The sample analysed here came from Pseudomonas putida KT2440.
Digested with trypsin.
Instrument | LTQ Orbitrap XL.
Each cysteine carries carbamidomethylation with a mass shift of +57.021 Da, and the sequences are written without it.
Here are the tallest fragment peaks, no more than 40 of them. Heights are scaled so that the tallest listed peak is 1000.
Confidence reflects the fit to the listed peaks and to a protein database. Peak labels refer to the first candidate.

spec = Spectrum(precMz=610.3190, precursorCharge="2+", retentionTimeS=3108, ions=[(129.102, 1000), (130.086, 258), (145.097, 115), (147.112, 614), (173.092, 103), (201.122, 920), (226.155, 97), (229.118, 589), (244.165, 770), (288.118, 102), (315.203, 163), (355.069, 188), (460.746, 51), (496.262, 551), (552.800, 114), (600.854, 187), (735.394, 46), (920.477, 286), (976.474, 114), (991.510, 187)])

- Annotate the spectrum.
  - 129.102: y(1)-H2O
- 201.122: a(2)
- 244.165: y(2)
- 147.112: y(1)
- 229.118: b(2)
- 496.262: y(9)^2
- 920.477: y(8)
- 130.086: y(1)-NH3
- 991.510: y(9)
- 315.203: y(3)
- 976.474: b(9)
- 552.800: y(10)^2
- 226.155: y(2)-H2O
- 460.746: y(8)^2
- 735.394: y(6)

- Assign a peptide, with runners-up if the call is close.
  DLAGQKYEAPK - almost certain

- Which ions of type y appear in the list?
  y1, y2, y3, y6, y8, y9 and y10.

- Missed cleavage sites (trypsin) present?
  1 found, after K6.